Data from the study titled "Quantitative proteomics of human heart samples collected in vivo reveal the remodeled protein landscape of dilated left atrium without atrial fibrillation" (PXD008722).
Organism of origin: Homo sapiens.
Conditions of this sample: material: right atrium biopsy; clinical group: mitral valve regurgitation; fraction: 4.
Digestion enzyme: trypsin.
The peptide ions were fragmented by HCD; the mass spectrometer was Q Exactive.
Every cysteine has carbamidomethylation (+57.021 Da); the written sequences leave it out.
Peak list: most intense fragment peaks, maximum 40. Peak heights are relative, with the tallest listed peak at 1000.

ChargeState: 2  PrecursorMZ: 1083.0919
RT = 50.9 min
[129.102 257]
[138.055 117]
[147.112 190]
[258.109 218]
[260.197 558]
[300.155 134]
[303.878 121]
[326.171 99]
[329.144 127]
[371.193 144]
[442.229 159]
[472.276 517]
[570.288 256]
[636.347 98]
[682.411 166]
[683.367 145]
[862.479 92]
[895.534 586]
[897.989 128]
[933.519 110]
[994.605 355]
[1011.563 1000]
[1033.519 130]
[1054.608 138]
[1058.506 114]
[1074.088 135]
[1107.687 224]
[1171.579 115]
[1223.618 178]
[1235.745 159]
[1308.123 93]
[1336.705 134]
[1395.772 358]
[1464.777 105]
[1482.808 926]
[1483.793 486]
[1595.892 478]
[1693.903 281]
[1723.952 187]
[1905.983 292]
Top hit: LGEAAQLSCQIVGRPLPDIK - very strong, 99%
Mods: only the fixed ones; Calculated monoisotopic mass: 2164.1674 Da; Error: +0.8 ppm; Cleavages seen: 14 of 19; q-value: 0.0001; From protein: Titin (TTN, Q8WZ42); Organism: Homo sapiens
Ions assigned: 129.102 (y1-H2O+), 147.112 (y1+), 258.109 (int(GEA)), 260.197 (y2+), 300.155 (b3+), 326.171 (int(LPD)), 329.144 (int(GEAA)), 371.193 (b4+), 442.229 (b5+), 472.276 (y4+), 570.288 (b6+), 682.411 (y6+), 683.367 (b7+), 862.479 (y15++), 895.534 (y8+), 897.989 (y16++), 933.519 (y17++), 994.605 (y9+), 1074.088 (p-H2O++), 1107.687 (y10+), 1171.579 (b11+), 1235.745 (y11+), 1395.772 (y12+), 1482.808 (y13+), 1595.892 (y14+), 1693.903 (b16+), 1723.952 (y15+), 1905.983 (b18+)